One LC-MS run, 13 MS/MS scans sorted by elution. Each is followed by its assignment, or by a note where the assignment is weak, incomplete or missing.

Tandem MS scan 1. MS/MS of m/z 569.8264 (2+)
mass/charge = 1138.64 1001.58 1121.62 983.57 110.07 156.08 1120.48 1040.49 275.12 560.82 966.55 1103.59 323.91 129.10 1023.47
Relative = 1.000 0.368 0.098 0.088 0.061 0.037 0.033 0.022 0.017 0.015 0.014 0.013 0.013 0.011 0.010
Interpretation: RARQKTLEH (60%)
Peak assignments: immonium H at 110.07; y1 at 156.08; prec-H2O++ at 560.82; b8-NH3 at 966.55; b8 at 983.57; prec at 1138.64

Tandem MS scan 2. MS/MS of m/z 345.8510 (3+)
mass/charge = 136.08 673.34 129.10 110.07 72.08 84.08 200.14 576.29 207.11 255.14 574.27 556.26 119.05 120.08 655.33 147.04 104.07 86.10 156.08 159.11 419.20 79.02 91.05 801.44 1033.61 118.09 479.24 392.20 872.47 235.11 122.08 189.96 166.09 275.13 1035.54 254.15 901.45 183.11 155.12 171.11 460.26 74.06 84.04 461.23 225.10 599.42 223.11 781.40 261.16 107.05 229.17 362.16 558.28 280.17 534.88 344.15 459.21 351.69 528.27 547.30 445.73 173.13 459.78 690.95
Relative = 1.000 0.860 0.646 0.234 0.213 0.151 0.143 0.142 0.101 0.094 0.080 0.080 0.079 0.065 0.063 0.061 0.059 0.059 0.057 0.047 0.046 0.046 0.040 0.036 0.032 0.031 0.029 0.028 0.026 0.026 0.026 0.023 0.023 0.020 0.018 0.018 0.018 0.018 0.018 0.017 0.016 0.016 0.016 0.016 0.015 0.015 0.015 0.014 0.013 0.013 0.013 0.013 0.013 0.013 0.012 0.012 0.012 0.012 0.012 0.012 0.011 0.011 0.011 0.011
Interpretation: YAKPPSHHV (99%)
Stretches of unproven order: none
Peak assignments: immonium V at 72.08; immonium K-NH3 at 84.08; immonium H at 110.07; y1 at 118.09; immonium Y at 136.08; int. AK at 200.14; a2 at 207.11; int. SH at 225.10; b2 at 235.11; y2 at 255.14; int. HH at 275.13; int. SHH-H2O at 344.15; int. SHH at 362.16; y3 at 392.20; int. PPSH at 419.20; int. PSHH at 459.21; b4 at 460.26; y4-H2O at 461.23; y4 at 479.24; int. PPSHH at 556.26; y5-H2O at 558.28; y5 at 576.29; y6-H2O at 655.33; y6 at 673.34; b7 at 781.40; y7 at 801.44; y8 at 872.47; prec at 1035.54

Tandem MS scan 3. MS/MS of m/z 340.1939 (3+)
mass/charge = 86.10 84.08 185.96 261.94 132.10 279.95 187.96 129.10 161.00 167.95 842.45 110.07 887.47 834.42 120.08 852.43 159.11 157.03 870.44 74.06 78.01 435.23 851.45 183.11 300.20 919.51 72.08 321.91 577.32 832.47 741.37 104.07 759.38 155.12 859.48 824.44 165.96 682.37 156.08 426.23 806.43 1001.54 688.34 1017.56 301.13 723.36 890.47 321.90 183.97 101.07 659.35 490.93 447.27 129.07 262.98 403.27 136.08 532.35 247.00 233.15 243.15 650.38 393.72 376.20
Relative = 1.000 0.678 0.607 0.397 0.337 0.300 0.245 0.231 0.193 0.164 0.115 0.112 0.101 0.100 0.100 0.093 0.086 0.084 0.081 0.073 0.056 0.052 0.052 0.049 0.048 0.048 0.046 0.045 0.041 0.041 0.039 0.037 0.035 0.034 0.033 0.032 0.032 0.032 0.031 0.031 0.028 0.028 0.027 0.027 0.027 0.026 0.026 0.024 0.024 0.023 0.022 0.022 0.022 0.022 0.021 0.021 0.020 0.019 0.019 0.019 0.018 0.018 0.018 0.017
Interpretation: KAFKHSSTL (90%)
Stretches of unproven order: A2-S7
Peak assignments: immonium T at 74.06; immonium K-NH3 at 84.08; immonium L/I at 86.10; immonium H at 110.07; immonium F at 120.08; y1 at 132.10; b2-NH3 at 183.11; y2 at 233.15; b7++ at 393.72; b8-H2O++ at 435.23; b6-NH3 at 682.37; a8 at 859.48; b8-NH3 at 870.44; b8 at 887.47; y8 at 890.47

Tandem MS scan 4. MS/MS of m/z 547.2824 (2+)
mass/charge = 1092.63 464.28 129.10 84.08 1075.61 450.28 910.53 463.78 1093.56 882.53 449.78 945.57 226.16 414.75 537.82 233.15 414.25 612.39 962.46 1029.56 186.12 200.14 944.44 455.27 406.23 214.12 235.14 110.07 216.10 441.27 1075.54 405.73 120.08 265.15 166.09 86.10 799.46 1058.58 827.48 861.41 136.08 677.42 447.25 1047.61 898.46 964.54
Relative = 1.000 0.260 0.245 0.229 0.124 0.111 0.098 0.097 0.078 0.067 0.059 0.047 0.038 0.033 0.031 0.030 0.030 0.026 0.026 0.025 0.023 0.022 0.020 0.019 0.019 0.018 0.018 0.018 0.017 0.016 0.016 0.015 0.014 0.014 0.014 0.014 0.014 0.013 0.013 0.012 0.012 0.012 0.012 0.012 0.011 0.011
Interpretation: KAKEM[Oxidation]QETL (90%)
Stretches of unproven order: K1-A2, K3-E7
Peak assignments: immonium K-NH3 at 84.08; immonium L/I at 86.10; b2 at 200.14; y2 at 233.15; b7 at 861.41; b8-CH4SO at 898.46; b8-H2O at 944.44; b8 at 962.46; prec at 1093.56

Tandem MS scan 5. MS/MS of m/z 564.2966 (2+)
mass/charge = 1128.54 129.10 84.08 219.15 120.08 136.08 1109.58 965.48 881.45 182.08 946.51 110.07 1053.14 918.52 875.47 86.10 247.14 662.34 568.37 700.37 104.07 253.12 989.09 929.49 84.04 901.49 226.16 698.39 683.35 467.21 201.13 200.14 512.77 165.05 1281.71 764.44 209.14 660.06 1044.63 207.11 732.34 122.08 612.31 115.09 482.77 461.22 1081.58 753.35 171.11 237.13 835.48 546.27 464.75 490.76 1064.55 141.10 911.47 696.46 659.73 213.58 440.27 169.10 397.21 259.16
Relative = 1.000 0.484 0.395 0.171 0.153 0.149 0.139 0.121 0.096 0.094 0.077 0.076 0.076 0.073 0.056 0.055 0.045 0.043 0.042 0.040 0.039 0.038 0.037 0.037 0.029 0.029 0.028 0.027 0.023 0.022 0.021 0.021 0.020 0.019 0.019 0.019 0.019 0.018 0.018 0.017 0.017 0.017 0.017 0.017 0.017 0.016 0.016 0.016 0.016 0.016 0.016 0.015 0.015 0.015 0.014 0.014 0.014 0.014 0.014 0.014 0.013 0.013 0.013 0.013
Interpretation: FVKRESQAY (99%)
Stretches of unproven order: R4-Q7
Peak assignments: immonium E-H2O at 84.04; immonium K-NH3 at 84.08; immonium F at 120.08; immonium Y at 136.08; y1 at 182.08; a2 at 219.15; b2 at 247.14; y2 at 253.12; b8-H2O++ at 464.75; y8++ at 490.76; y6 at 753.35; b7 at 875.47; y7 at 881.45; a8 at 918.52; b8-NH3 at 929.49; b8 at 946.51

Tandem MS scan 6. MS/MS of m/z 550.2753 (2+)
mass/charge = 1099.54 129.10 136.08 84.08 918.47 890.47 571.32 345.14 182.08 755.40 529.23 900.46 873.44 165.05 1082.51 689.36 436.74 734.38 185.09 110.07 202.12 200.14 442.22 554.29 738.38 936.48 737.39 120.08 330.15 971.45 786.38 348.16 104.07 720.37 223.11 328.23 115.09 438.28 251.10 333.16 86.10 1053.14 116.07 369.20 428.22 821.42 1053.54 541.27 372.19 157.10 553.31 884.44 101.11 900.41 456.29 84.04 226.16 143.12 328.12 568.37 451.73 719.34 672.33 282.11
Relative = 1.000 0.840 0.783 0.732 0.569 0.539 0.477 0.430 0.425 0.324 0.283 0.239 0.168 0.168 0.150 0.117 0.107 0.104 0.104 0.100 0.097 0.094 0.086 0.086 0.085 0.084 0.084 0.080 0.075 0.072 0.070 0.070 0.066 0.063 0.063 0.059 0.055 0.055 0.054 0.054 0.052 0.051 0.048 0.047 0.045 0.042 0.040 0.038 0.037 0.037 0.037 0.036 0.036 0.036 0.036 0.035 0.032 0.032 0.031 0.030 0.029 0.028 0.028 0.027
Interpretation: KAKQDPSYY (99%)
Stretches of unproven order: P6-S7
Peak assignments: immonium Q-NH3 at 84.04; immonium K-NH3 at 84.08; a1 at 101.11; immonium Y at 136.08; int. PS-CO at 157.10; y1 at 182.08; int. PS at 185.09; b2 at 200.14; int. SY-CO at 223.11; int. SY at 251.10; b3 at 328.23; int. PSY-H2O at 330.15; y2 at 345.14; int. PSY at 348.16; b7-H2O++ at 369.20; int. KQD at 372.19; b4-H2O at 438.28; b4 at 456.29; y4 at 529.23; prec-H2O++ at 541.27; b5-H2O at 553.31; b5-NH3 at 554.29; b5 at 571.32; b7-H2O at 737.39; b7-NH3 at 738.38; b7 at 755.40; a8 at 890.47; y7 at 900.41; b8-H2O at 900.46; b8 at 918.47; y8 at 971.45; prec at 1099.54

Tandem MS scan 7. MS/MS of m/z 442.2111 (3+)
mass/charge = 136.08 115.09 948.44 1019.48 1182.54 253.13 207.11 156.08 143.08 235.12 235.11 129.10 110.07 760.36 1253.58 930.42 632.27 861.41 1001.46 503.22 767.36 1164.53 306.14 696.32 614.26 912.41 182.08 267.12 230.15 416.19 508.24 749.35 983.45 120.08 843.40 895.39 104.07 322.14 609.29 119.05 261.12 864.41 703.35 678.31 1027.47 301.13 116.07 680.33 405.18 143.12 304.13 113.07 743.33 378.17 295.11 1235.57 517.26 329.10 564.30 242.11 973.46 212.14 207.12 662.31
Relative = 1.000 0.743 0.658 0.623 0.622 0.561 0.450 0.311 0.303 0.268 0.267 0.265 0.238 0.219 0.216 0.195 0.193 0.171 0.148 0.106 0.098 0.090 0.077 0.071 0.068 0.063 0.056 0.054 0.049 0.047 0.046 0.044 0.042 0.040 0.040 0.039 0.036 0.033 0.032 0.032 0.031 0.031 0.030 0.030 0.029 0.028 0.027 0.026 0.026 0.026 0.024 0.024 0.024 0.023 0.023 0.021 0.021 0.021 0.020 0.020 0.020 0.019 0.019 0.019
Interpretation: AAYASTKESYPH (99%)
Stretches of unproven order: none
Peak assignments: immonium H at 110.07; a2 at 115.09; immonium Y at 136.08; b2 at 143.08; y1 at 156.08; int. AY-CO at 207.11; int. TK-H2O at 212.14; int. TK at 230.15; int. AY at 235.11; y2-H2O at 235.12; y2 at 253.13; int. YP at 261.12; int. YAS-H2O at 304.13; b3 at 306.14; int. YAS at 322.14; y3 at 416.19; y4 at 503.22; int. KESY at 508.24; y5-H2O at 614.26; y5 at 632.27; y6-NH3 at 743.33; y6 at 760.36; y7-H2O at 843.40; y7 at 861.41; y8 at 948.44; y9 at 1019.48; y10-H2O at 1164.53; y10 at 1182.54; y11-H2O at 1235.57; y11 at 1253.58

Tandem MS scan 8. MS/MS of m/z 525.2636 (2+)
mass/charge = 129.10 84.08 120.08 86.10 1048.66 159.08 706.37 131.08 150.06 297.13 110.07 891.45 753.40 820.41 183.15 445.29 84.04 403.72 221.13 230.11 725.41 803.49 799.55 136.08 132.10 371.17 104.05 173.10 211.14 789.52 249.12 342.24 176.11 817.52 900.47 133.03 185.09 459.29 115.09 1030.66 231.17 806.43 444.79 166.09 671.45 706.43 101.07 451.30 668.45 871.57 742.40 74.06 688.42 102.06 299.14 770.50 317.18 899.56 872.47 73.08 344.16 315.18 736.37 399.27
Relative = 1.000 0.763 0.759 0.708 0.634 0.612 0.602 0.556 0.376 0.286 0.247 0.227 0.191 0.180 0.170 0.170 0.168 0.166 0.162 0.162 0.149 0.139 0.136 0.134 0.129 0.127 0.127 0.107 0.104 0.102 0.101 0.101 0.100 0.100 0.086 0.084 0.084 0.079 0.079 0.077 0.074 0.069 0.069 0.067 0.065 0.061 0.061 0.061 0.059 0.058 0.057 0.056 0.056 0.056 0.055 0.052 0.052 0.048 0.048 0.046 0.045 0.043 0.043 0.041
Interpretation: SAANPRGVFM (99%)
Stretches of unproven order: S1-A2, P5-V8
Peak assignments: immonium M at 104.05; immonium F at 120.08; a2 at 131.08; y1 at 150.06; b2 at 159.08; b3 at 230.11; y2 at 297.13; b4 at 344.16; y6 at 706.37; a8 at 725.41; b8-NH3 at 736.37; b8 at 753.40; y7 at 820.41; a9 at 872.47; y8 at 891.45; b9 at 900.47

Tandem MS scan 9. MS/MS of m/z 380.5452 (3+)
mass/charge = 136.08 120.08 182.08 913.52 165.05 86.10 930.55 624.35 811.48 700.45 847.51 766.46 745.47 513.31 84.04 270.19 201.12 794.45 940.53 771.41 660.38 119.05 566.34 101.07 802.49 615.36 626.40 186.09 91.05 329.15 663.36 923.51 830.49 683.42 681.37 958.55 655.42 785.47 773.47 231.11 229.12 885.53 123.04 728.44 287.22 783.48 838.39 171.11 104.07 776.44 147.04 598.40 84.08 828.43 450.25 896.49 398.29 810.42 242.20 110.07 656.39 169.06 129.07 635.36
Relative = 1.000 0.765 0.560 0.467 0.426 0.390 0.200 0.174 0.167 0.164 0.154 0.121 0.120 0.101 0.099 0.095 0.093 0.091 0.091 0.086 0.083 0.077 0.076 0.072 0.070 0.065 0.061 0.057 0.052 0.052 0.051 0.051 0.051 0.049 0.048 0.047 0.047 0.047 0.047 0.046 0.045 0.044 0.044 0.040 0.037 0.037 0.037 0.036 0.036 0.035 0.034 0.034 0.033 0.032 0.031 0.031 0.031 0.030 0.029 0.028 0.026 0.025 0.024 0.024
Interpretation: RIKDLGQFY (99%)
Stretches of unproven order: R1-I2
Peak assignments: immonium Q-NH3 at 84.04; immonium K-NH3 at 84.08; immonium L/I at 86.10; immonium Q at 101.07; immonium F at 120.08; immonium Y at 136.08; int. LG at 171.11; y1 at 182.08; int. GQ at 186.09; int. DL-CO at 201.12; int. DL at 229.12; a2 at 242.20; b2 at 270.19; y2 at 329.15; b3 at 398.29; b4 at 513.31; a5 at 598.40; b5 at 626.40; a6 at 655.42; b6 at 683.42; a7 at 783.48; b7-NH3 at 794.45; b7 at 811.48; a8 at 930.55; b8-H2O at 940.53; b8 at 958.55

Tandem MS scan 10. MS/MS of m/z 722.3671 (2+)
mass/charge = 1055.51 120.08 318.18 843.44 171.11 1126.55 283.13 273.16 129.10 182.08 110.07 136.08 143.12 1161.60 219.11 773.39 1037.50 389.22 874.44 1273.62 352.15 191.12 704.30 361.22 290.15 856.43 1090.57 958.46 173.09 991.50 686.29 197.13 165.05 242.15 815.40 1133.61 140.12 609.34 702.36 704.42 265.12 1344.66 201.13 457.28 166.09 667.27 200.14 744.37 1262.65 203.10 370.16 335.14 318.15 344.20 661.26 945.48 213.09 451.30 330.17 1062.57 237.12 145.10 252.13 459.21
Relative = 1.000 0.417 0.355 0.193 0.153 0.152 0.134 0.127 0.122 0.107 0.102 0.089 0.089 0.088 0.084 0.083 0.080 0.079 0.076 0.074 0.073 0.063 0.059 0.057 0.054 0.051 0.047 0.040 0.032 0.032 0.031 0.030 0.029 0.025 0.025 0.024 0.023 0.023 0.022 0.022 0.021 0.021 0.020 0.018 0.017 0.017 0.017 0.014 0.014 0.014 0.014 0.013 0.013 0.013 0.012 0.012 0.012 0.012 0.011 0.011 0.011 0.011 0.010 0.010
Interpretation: VAFAPDGRYLATY (99%)
Stretches of unproven order: G7-L10
Peak assignments: immonium F at 120.08; immonium Y at 136.08; a2 at 143.12; int. AT-CO at 145.10; b2 at 171.11; int. AT at 173.09; y1 at 182.08; int. AF-CO at 191.12; int. PD at 213.09; int. AF at 219.11; y2-H2O at 265.12; y2 at 283.13; int. AFA at 290.15; b3 at 318.18; a4 at 361.22; b4 at 389.22; int. PDGRYL at 702.36; y7 at 843.44; y8 at 958.46; y9-H2O at 1037.50; y9 at 1055.51; a10 at 1062.57; b10 at 1090.57; y10 at 1126.55; a11 at 1133.61; b11 at 1161.60; b12 at 1262.65; y11 at 1273.62; y12 at 1344.66

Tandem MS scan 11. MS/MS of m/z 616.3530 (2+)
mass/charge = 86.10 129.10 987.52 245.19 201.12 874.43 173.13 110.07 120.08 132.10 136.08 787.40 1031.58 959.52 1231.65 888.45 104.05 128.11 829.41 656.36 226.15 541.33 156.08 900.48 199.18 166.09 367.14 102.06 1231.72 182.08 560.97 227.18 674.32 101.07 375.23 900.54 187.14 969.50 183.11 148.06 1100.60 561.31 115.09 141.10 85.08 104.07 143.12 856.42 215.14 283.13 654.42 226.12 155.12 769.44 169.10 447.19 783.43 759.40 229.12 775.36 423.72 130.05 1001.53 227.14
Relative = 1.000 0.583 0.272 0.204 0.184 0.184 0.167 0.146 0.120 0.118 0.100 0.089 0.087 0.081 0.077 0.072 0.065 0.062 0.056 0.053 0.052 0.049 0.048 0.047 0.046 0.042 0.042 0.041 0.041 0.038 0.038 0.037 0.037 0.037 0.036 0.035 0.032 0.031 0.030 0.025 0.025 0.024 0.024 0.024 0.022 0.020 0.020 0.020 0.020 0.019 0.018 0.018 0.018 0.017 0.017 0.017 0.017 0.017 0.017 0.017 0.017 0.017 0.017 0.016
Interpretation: VTMDKEGLLLL (99%)
Stretches of unproven order: V1-T2, K5-L8
Peak assignments: immonium L/I at 86.10; immonium E at 102.06; immonium M at 104.05; y1 at 132.10; a2 at 173.13; b2-H2O at 183.11; b2 at 201.12; y2-H2O at 227.18; y2 at 245.19; b4 at 447.19; b8-H2O at 856.42; b8 at 874.43; y8 at 900.54; a9 at 959.52; b9-H2O at 969.50; b9 at 987.52; y9 at 1031.58; b10 at 1100.60

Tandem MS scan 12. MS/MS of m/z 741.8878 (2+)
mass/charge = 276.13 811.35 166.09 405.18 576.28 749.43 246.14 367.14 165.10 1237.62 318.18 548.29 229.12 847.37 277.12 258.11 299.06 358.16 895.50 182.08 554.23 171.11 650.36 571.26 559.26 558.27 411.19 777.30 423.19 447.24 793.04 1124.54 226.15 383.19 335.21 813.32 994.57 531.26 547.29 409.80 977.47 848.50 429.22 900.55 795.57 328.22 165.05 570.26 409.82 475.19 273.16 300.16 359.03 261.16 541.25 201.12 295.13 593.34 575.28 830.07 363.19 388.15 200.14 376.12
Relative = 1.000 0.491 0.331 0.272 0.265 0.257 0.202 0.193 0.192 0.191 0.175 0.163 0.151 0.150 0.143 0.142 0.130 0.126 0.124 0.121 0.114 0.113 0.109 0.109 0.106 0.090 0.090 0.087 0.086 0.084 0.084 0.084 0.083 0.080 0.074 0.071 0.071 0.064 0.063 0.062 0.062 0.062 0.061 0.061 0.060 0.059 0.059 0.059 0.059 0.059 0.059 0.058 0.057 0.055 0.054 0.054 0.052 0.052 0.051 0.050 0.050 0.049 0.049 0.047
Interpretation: IDEMVGKGFFLVQ (90%)
Stretches of unproven order: I1-D2, G6-F9, V12-Q13
Peak assignments: a2 at 201.12; b2 at 229.12; y2 at 246.14; b3 at 358.16; b5-H2O at 570.26; y8 at 895.50; b9 at 977.47; y9 at 994.57; b10 at 1124.54; b11 at 1237.62

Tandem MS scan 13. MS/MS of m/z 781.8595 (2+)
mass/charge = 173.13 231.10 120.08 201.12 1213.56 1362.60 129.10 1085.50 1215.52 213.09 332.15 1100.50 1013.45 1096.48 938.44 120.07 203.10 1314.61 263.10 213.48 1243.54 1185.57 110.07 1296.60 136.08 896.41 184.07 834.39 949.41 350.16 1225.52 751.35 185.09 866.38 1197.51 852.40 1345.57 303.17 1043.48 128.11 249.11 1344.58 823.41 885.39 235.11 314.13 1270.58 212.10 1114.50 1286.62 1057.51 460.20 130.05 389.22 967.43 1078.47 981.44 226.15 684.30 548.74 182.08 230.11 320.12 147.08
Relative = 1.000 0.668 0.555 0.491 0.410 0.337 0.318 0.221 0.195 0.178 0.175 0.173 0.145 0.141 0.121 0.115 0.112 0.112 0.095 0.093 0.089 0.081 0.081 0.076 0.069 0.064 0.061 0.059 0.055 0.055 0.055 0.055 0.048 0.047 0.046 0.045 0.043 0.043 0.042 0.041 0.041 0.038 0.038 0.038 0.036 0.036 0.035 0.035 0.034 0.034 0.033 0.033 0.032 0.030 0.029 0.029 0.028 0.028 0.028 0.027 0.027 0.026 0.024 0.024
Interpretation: SIFDGFRDFQTET (99%)
Stretches of unproven order: S1-I2
Peak assignments: y1 at 120.07; immonium F at 120.08; a2 at 173.13; b2 at 201.12; int. QT-H2O at 212.10; int. QT at 230.11; y2-H2O at 231.10; int. FD-CO at 235.11; y2 at 249.11; int. FD at 263.10; int. FDG at 320.12; y3-H2O at 332.15; y3 at 350.16; y4-H2O at 460.20; b7 at 823.41; y7 at 896.41; b8 at 938.44; y8 at 1043.48; a9 at 1057.51; b9 at 1085.50; y9 at 1100.50; a10 at 1185.57; y10-H2O at 1197.51; b10 at 1213.56; y10 at 1215.52; a11 at 1286.62; b11-H2O at 1296.60; b11 at 1314.61; y11-H2O at 1344.58; y11-NH3 at 1345.57; y11 at 1362.60

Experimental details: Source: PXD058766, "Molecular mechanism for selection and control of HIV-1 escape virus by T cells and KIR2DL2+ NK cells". The study's record names Homo sapiens and Human immunodeficiency virus 1. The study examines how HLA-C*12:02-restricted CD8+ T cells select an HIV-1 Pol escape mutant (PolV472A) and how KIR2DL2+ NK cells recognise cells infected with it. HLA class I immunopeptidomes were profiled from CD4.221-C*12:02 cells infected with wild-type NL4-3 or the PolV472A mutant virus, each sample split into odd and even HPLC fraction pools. Sample conditions: strain: CD4.221-C*12:02; material: B lymphoblastoid cells; treatment: HIV-1 NL4-3 PolV472A infection; genotype: virus Pol V472A mutant; time: 3 days post infection; extract: HLA class I peptides (W6/32 immunoprecipitation); fraction: even fraction pool. The peptides were not produced by a protease digestion step. Recorded on Q Exactive HF.